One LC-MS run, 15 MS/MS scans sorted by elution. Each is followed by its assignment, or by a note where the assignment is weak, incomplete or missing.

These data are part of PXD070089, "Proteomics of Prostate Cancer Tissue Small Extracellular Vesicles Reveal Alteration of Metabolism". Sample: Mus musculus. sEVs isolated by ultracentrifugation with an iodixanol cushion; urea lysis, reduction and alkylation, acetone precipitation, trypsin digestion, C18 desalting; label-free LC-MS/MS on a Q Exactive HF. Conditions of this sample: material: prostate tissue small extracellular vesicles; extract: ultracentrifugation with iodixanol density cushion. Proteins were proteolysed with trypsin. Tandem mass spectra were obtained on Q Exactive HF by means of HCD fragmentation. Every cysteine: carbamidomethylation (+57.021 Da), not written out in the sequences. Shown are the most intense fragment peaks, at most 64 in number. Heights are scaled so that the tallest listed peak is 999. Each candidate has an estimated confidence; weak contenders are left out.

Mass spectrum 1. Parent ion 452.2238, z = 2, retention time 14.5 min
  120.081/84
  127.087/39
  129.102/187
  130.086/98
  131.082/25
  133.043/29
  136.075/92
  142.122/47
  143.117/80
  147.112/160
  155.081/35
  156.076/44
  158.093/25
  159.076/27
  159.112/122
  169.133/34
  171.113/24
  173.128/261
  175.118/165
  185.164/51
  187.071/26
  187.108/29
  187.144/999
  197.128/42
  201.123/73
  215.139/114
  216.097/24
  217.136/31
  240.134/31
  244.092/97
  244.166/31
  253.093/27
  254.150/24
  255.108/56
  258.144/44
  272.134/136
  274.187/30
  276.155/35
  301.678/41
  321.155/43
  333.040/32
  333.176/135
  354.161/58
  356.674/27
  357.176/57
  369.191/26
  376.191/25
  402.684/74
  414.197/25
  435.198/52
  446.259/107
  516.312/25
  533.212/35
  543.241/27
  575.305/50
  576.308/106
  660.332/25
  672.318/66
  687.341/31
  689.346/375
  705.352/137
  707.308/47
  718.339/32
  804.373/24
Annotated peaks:
y1-H2O	129.10
y1	147.11
y3	333.18
y4	446.26
y1-NH3	130.09
y5	575.31
y2-H2O	258.14
y2	276.16
Ranked matches:
#1 QAEEIGEK - 90%
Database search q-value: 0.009

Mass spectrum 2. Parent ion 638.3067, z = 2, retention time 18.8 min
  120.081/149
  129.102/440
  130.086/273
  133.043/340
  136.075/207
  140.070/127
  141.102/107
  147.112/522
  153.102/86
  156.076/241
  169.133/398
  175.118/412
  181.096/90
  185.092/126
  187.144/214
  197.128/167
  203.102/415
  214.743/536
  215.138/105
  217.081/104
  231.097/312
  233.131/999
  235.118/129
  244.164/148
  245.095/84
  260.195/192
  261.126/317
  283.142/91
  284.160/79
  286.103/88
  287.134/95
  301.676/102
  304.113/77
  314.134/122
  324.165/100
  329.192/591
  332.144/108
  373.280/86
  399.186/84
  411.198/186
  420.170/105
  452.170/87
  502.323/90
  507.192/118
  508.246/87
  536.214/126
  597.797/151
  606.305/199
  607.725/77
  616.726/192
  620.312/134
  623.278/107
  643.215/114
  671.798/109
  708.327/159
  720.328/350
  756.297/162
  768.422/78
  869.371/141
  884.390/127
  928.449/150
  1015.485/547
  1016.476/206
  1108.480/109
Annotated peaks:
a2	233.13
y8	1015.49
y1	147.11
y1-H2O	129.10
immonium C(cam)	133.04
b2	261.13
y1-NH3	130.09
prec-CH4SO(2+)	606.31
y2	260.20
b2-CH4SO	197.13
y7	928.45
y4	502.32
b7(2+)	452.17
y8(2+)	508.25
y3	373.28
b3-CH4SO	284.16
y6	768.42
Ranked matches:
#1 M(+15.99)LSCEHELLK - 99%
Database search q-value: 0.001

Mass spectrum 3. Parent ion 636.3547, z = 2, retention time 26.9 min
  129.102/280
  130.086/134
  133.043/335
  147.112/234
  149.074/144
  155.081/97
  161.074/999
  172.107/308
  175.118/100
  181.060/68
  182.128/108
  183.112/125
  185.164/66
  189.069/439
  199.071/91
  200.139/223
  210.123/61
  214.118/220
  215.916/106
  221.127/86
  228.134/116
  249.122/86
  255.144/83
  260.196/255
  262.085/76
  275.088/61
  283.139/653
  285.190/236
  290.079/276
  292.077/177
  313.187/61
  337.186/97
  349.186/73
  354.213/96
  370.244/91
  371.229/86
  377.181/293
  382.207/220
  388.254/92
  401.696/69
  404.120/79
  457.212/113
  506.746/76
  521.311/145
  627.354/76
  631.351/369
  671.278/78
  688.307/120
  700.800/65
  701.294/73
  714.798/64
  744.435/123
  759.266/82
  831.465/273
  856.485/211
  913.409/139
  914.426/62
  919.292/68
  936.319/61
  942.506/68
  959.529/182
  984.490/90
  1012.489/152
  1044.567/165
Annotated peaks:
y7	631.35
a2	129.10
y9	831.47
a4	285.19
b3	214.12
y10	959.53
y8	744.44
y1	175.12
prec-H2O(2+)	627.35
y10-NH3	942.51
b4	313.19
Ranked matches:
#1 VGGVQSLGGTGALR - 90%
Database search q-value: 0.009

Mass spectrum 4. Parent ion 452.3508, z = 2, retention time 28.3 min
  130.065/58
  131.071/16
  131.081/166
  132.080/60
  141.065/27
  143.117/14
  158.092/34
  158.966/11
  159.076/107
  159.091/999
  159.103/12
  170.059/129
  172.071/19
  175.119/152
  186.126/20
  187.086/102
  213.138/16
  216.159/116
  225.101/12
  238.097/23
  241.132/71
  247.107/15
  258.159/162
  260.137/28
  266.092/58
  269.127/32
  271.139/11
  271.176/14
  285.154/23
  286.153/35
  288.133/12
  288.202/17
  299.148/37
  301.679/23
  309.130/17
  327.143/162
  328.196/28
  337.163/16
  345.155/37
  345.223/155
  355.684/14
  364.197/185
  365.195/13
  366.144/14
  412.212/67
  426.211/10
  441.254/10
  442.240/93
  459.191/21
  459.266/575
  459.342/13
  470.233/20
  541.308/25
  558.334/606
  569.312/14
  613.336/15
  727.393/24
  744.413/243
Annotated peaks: -
Ranked matches: none found

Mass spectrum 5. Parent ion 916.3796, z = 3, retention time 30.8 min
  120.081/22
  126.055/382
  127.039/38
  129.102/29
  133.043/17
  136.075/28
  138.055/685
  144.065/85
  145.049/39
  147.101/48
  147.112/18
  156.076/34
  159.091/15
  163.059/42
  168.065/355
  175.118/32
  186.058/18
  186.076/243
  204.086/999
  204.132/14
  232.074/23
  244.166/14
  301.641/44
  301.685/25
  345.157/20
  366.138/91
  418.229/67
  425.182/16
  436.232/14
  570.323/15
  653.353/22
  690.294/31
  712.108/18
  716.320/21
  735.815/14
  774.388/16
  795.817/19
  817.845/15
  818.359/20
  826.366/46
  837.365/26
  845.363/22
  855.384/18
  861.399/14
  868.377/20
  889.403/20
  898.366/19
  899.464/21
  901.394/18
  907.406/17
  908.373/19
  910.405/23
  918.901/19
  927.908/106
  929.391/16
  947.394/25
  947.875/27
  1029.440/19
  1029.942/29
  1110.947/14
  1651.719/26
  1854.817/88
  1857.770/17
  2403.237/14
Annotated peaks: -
Ranked matches: none found

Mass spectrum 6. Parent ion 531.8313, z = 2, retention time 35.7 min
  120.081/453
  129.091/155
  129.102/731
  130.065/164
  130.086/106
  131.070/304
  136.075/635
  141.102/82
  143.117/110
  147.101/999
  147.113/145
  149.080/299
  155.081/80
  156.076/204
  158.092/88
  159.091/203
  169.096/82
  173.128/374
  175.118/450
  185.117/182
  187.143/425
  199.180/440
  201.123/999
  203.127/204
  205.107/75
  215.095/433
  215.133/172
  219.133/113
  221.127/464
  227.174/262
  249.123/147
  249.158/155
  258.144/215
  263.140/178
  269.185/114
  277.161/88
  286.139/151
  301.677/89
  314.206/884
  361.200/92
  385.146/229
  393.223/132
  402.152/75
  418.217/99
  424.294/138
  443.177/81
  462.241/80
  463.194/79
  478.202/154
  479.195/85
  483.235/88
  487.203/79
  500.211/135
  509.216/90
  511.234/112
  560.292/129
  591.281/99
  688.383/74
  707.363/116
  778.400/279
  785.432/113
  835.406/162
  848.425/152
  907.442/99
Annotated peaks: -
Ranked matches: no peptide assigned

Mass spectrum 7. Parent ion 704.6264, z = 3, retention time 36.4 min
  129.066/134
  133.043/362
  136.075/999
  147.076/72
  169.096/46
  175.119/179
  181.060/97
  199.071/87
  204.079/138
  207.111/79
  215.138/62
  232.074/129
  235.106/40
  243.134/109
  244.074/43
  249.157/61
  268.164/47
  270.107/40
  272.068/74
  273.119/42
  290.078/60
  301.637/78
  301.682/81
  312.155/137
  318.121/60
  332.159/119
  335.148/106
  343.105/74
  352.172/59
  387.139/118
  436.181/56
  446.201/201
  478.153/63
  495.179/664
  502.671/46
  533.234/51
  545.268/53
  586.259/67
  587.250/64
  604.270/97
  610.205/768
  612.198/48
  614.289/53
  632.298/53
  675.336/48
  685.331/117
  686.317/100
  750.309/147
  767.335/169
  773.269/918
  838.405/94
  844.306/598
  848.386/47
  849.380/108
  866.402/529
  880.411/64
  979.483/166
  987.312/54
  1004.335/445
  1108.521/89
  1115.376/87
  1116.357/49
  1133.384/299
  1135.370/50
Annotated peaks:
immonium Y	136.08
y5	773.27
y4	610.21
y3	495.18
y6	844.31
b8	866.40
y7	1004.34
immonium C(cam)	133.04
y8	1133.38
int. PAYN	446.20
y1	175.12
b9	979.48
int. CA-CO	204.08
int. CA	232.07
int. PAY	332.16
y5(2+)	387.14
b7-H2O	685.33
int. IE	243.13
b8-NH3	849.38
y2	335.15
b7-NH3	686.32
int. PAYNSA	604.27
a8	838.41
b10	1108.52
y8-H2O	1115.38
int. AY-CO	207.11
int. EC-H2O	272.07
y3-NH3	478.15
int. IE-CO	215.14
int. EC	290.08
y2-NH3	318.12
int. AYNS	436.18
y7-NH3	987.31
b5	545.27
b6	632.30
b6-H2O	614.29
int. PAYNS	533.23
y8-NH3	1116.36
b8-H2O	848.39
b3	268.16
y7(2+)	502.67
int. PA	169.10
int. NSA	273.12
int. AY	235.11
Ranked matches:
#1 VPAYNSAYIECAYDCCR - 99%
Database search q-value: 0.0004

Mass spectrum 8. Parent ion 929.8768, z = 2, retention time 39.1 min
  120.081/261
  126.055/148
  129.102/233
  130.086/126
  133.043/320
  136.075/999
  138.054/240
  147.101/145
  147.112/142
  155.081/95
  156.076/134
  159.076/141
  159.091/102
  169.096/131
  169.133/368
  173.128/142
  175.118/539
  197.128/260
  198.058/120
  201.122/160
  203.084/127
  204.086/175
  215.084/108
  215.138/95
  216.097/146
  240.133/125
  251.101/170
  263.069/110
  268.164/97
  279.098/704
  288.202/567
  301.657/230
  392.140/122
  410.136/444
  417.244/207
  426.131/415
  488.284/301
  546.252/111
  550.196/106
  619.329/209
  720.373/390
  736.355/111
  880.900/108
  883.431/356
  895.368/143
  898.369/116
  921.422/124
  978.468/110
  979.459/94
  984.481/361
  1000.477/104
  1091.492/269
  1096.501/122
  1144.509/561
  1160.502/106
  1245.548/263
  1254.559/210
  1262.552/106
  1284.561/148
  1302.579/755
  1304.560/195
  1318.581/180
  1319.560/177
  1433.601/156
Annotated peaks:
immonium Y	136.08
y11	1302.58
b2	279.10
y2	288.20
y9	1144.51
y1	175.12
b3	426.13
y6	720.37
y8	984.48
y7	883.43
immonium C(cam)	133.04
y4	488.28
y10	1245.55
y5	619.33
y3	417.24
a2	251.10
y12	1433.60
y11-H2O	1284.56
int. GT	159.08
int. MA	203.08
int. DM(+15.99)	263.07
b5-CH4SO	550.20
Ranked matches:
#1 YDM(+15.99)MGTCTYTMAELR - 80%
#2 YDMM(+15.99)GTCTYTMAELR - 15%
These differ only in where the modification sits.

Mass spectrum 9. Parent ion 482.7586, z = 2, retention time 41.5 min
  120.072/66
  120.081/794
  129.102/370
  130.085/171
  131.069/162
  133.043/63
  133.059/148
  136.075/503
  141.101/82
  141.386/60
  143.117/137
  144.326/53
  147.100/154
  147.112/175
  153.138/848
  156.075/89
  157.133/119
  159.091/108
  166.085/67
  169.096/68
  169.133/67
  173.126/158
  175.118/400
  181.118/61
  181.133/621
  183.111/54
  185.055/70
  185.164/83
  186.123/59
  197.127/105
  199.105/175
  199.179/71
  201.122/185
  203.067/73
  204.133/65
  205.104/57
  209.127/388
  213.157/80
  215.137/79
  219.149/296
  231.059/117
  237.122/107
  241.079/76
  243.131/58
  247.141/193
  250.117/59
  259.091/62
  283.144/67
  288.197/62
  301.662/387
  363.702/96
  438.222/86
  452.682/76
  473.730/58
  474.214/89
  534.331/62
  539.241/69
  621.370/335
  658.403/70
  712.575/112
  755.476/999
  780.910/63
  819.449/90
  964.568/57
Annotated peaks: -
Ranked matches: unknown

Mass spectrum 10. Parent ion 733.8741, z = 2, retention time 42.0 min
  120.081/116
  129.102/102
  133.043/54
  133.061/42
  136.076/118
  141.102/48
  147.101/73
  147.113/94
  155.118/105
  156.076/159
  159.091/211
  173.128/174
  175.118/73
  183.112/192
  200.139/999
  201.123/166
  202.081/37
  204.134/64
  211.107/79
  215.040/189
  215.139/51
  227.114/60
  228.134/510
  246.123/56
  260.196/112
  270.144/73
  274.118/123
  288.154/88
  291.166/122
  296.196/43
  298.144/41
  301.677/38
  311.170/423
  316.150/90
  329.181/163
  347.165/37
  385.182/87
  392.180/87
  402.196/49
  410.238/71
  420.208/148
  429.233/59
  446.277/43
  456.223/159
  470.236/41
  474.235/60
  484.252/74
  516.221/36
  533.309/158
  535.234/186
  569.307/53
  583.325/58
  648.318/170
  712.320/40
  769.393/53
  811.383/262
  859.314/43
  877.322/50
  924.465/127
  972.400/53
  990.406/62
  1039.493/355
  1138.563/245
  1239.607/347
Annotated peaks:
a2	200.14
b2	228.13
b3-H2O	311.17
y9	1039.49
y11	1239.61
y7	811.38
y10	1138.56
int. TV-H2O	183.11
y5	535.23
int. TV-CO	173.13
y6	648.32
int. TV	201.12
b3	329.18
y4	420.21
y8	924.47
y3	291.17
immonium Y	136.08
y1-H2O	129.10
y1	147.11
y6-NH3(2+)	316.15
int. DIY	392.18
b2-NH3	211.11
b4-H2O	410.24
y2	204.13
int. LTVD	429.23
int. LT	215.14
y4-H2O	402.20
Ranked matches:
#1 NLTVDIYLDESGK - 99%
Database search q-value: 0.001

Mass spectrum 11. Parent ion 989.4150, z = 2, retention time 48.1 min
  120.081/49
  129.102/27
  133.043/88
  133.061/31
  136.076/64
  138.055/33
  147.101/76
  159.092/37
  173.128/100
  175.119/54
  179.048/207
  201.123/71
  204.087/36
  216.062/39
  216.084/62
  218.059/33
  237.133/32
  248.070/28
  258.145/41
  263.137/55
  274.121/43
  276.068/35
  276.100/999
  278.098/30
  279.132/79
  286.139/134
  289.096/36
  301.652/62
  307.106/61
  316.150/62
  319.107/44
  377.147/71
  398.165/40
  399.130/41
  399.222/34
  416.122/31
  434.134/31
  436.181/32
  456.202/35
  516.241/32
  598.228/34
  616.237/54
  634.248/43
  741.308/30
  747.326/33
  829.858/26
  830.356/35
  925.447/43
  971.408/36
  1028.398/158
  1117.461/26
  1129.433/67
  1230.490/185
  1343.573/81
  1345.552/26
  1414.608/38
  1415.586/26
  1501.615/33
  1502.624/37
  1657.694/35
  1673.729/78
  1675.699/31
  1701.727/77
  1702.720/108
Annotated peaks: -
Ranked matches: unassigned

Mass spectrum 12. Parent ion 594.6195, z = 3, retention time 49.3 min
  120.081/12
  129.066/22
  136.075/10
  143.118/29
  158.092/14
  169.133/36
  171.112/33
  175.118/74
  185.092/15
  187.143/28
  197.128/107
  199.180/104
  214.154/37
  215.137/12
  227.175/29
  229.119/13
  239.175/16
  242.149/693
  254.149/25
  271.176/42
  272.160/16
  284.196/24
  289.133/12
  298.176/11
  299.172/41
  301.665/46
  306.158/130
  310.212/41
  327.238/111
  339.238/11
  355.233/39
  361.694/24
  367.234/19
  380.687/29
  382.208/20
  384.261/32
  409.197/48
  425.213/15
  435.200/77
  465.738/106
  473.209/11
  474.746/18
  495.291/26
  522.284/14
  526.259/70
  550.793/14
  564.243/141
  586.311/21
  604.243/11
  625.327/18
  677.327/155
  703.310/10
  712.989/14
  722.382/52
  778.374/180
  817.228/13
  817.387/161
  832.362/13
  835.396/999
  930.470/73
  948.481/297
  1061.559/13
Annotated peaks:
y1	175.12
y4	526.26
y6	722.38
y6(2+)	361.69
y5	625.33
y3	425.21
a2	185.09
y1-NH3	158.09
b7	832.36
b5	604.24
immonium Y	136.08
b6	703.31
Ranked matches:
#1 DPPYMVELDPVTSYR - 90%
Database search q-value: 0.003

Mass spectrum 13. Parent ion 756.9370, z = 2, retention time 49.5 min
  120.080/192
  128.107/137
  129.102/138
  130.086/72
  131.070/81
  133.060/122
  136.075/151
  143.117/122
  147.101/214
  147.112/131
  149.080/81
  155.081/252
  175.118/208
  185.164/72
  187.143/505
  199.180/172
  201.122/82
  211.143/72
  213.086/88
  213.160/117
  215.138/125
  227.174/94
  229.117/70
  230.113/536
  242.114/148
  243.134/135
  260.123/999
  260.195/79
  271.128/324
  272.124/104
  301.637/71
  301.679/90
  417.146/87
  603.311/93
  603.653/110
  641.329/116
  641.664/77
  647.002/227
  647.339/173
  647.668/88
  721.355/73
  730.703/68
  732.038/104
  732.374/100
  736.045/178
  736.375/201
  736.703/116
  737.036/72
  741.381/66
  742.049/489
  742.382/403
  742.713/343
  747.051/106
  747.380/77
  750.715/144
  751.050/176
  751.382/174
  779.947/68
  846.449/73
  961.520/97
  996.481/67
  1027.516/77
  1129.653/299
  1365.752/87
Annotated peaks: -
Ranked matches: not identified

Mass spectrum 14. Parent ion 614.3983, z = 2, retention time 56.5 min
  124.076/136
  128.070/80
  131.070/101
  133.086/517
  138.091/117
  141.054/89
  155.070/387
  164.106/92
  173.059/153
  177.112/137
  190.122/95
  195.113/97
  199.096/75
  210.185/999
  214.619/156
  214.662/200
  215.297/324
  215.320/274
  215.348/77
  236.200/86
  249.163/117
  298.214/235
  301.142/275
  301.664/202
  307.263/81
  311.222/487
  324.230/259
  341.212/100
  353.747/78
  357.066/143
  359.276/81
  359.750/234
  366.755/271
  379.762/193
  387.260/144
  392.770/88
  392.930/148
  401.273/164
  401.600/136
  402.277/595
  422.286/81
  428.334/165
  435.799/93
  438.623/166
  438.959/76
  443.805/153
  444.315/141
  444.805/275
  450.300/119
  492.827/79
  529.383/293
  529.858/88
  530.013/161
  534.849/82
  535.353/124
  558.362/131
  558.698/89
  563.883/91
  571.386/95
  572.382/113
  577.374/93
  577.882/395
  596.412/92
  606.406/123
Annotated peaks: -
Ranked matches: not identified

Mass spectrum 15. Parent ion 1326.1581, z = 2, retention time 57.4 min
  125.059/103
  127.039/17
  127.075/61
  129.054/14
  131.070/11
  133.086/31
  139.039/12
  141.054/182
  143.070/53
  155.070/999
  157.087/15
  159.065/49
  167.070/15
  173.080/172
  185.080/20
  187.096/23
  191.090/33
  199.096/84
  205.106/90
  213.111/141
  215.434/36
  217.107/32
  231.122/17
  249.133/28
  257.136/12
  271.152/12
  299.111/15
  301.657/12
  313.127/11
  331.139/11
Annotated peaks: -
Ranked matches: unknown